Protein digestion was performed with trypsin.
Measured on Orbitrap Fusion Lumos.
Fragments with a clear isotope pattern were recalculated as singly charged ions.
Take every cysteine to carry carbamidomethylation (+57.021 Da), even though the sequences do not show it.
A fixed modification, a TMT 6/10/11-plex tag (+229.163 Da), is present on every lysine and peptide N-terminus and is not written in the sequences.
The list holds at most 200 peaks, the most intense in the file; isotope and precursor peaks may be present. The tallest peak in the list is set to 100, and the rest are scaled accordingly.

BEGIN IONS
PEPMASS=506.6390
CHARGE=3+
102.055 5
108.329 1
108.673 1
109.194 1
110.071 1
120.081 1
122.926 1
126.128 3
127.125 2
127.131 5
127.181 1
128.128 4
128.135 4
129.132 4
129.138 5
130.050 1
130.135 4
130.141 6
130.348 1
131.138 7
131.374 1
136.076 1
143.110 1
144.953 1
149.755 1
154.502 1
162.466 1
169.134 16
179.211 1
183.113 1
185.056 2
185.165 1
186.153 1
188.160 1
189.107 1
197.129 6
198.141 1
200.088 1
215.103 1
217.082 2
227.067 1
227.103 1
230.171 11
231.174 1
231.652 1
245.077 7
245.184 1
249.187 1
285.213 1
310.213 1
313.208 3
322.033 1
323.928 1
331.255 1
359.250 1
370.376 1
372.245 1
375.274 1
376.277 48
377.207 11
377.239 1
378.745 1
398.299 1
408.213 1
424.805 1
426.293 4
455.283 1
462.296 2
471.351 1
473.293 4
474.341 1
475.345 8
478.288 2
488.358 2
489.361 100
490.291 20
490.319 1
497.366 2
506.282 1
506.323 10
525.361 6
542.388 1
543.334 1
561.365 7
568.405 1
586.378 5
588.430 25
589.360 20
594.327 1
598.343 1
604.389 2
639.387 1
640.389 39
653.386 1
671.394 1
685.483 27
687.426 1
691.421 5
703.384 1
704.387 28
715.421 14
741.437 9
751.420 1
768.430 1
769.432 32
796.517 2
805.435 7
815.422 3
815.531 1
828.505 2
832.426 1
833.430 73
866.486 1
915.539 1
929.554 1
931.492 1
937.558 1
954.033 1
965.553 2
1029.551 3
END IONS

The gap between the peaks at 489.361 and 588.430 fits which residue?
The peaks are 99.069 apart, matching valine (V) with residue mass 99.068.

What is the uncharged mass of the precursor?
The expression (m/z − 1.00728) × 3 evaluates to 1516.895 Da.

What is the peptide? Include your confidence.
M(ox)LVDEPVLK (99%)

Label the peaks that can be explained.
imm E: 102.055
reporter: 126.128
reporter: 127.125
reporter: 127.131
reporter: 128.128
reporter: 128.135
reporter: 129.132
reporter: 129.138
reporter: 130.135
reporter: 130.141
reporter: 131.138
internal PV-CO: 169.134
internal PV: 197.129
internal VD: 215.103
internal DE-CO: 217.082
internal DE-H2O: 227.067
internal EP: 227.103
cleaved tag: 230.171
cleaved tag 13C: 231.174
internal DE: 245.077
y2++: 245.184
internal PVL: 310.213
y1-NH3+: 359.250
y1+: 376.277
b1+: 377.207
b2-CH4SO+: 426.293
a2+: 462.296
y2-H2O+: 471.351
y2+: 489.361
b2+: 490.291
b3-CH4SO+: 525.361
a3+: 561.365
y3+: 588.430
b3+: 589.360
b4-CH4SO+: 640.389
y4+: 685.483
b4+: 704.387
b5-CH4SO+: 769.432
y5-H2O+: 796.517
a5+: 805.435
b5-H2O+: 815.422
b5+: 833.430
b6-CH4SO+: 866.486
y6+: 929.554
b7-CH4SO+: 965.553
b7+: 1029.551

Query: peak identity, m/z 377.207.
m/z 377.207 is labelled b1+, which refers to the first residue (M), charge 1+.

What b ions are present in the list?
b1, b2, b3, b4, b5 and b7.

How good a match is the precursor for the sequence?
Against the calculated m/z of 506.6386, the error is +0.7 ppm.

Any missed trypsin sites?
It has none.